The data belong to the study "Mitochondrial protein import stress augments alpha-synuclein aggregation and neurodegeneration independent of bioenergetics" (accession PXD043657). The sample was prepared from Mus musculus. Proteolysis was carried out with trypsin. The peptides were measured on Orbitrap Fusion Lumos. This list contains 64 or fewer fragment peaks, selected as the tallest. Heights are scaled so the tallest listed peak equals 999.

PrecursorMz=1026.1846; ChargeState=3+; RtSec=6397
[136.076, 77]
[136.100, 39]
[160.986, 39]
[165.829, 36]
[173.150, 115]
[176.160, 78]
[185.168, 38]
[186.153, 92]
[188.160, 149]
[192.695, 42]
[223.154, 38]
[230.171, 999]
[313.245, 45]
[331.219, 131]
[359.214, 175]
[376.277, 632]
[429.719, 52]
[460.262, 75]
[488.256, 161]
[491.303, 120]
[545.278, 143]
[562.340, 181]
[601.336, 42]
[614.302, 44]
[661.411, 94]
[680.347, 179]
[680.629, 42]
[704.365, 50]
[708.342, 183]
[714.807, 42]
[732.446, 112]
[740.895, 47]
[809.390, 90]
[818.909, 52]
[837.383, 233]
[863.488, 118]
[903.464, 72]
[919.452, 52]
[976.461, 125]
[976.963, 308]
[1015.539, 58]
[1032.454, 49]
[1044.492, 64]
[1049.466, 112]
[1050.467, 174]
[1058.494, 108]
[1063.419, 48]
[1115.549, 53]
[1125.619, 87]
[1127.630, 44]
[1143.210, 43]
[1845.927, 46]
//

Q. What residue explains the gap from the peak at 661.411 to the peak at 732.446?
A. Between the peaks lies a gap of 71.035, matching alanine (A), for which the residue mass is 71.037.

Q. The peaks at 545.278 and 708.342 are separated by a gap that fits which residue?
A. The separation is 163.064, consistent with tyrosine (Y) at residue mass 163.063.

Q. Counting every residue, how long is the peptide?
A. It contains 21 residues.

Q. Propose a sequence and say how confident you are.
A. [TMT6plex]-EEGYEPDK[TMT6plex]TEAEDYVMAVADK[TMT6plex] - almost certain

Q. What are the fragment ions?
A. tag ion 230.171; y1 376.277; b5 837.383; b4 708.342; y3 562.340; a4 680.347; b1 359.214; b2 488.256; b3 545.278; a1 331.219; b13^2 976.461; y2 491.303; y6 863.488; b7 1049.466; y5 732.446; y4 661.411; a5 809.390; y8 1125.619; imm(Y) 136.076; a2 460.262; b10^2 818.909

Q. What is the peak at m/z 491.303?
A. The peak at m/z 491.303 belongs to y2, i.e. the last 2 residues (DK), charge 1+.

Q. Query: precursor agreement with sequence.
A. The calculated m/z comes out at 1026.1807, for an error of +3.8 ppm.